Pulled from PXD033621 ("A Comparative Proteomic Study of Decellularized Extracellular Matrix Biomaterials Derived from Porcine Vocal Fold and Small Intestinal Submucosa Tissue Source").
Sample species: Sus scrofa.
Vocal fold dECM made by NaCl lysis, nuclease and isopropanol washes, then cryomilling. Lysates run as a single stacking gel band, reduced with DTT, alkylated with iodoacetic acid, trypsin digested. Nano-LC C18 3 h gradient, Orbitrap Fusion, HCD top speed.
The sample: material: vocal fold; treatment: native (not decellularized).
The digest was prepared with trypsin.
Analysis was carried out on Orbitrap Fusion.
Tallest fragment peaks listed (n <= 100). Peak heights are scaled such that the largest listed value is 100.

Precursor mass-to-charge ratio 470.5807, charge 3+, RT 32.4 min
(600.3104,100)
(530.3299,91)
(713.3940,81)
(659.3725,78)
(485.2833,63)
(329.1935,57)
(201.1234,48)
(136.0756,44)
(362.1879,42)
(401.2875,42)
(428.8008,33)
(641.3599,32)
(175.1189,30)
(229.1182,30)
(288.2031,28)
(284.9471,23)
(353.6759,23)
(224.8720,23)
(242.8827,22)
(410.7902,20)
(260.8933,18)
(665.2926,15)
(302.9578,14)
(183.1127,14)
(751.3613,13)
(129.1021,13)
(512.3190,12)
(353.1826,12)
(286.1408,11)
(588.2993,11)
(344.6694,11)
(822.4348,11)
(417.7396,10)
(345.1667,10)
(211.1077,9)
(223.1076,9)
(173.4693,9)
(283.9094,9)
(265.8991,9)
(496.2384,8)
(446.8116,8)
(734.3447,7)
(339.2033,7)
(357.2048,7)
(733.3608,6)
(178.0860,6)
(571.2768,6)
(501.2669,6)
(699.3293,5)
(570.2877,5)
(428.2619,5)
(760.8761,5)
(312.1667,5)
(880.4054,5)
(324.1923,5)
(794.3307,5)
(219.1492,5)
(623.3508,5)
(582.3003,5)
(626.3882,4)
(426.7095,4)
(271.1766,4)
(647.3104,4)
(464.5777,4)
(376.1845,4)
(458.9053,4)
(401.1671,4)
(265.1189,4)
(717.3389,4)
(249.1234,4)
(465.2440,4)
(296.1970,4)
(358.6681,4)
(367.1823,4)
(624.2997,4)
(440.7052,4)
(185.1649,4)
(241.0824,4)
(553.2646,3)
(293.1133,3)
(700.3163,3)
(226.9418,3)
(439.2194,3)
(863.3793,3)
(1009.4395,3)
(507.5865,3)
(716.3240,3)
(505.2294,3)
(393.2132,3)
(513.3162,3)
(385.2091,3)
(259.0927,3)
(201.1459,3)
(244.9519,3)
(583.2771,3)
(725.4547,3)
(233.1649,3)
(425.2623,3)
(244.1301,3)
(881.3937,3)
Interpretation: KKDESYEELLR, probability 0.99
PTMs: none | Elemental formula: C61H100N16O22 | Calculated monoisotopic mass: 1408.7198 Da | Mass error: +0.3 ppm | Share of listed intensity explained: 34% | Bond coverage: 8 of 10 | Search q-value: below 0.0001 | Observed mass: 1408.720 Da
Peak identities:
y1: 175.1189
y2: 288.2031
y3: 401.2875
y3++: 201.1459
y4: 530.3299
y5: 659.3725
y6: 822.4348
b2++: 129.1021
b4: 501.2669
b5: 588.2993
b6: 751.3613
b6++: 376.1845
b7: 880.4054
b7++: 440.7052
b8: 1009.4395
b8++: 505.2294
y2-NH3: 271.1766
y4-H2O: 512.3190
y5-H2O: 641.3599
b5-H2O: 570.2877
b5-NH3: 571.2768
b5-NH3++: 286.1408
b6-H2O++: 367.1823
b7-NH3: 863.3793
precursor-H2O+++: 464.5777
Imm-Y: 136.0756
Apparently also in the isolation window: EVIDGVPGR [z=2] - b2 229.1182, y3 329.1935, y4 428.2619, y5 485.2833, y6 600.3104, y7 713.3940